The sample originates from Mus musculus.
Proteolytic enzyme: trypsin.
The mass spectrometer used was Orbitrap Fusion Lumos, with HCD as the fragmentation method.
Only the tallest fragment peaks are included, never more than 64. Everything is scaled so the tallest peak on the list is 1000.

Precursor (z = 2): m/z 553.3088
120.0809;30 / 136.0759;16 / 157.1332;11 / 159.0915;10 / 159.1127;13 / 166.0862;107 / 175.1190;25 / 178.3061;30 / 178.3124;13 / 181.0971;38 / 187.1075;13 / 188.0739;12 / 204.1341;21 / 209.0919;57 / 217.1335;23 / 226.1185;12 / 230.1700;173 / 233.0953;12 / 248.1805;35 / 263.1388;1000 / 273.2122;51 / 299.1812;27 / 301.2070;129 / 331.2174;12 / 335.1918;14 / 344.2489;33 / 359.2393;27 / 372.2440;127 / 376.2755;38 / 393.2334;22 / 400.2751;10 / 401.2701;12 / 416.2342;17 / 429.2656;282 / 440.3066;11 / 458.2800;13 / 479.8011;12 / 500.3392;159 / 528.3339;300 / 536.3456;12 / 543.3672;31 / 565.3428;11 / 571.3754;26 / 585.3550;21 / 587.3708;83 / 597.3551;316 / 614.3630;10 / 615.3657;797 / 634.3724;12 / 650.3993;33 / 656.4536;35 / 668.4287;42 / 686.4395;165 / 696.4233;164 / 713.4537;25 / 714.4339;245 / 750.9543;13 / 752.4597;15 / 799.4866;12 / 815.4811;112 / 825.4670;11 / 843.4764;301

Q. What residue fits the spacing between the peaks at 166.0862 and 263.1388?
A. It works out to 97.0526, which fits proline (P) (residue mass 97.0528).

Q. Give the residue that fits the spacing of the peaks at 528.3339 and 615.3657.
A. A residue mass of 87.0320, that of serine (S), matches the observed gap of 87.0318.

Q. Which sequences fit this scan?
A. [TMT6plex]-AAGVSVEPF [confident, 99%]

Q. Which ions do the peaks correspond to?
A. {"y2": 263.1388, "b5": 615.3657, "b5-H2O": 597.3551, "b7": 843.4764, "b4": 528.3339, "b3": 429.2656, "b6": 714.4339, "cleaved tag": 230.1700, "a6": 686.4395, "b6-H2O": 696.4233, "a4": 500.3392, "b1": 301.2070, "b2": 372.2440, "a7": 815.4811, "y1": 166.0862, "a5": 587.3708, "a1": 273.2122, "a2": 344.2489, "F immonium": 120.0809, "int. VS": 187.1075, "int. VS-CO": 159.1127, "a3": 401.2701, "b7-H2O": 825.4670}

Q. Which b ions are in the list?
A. b1, b2, b3, b4, b5, b6 and b7.

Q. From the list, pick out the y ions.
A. y1 and y2.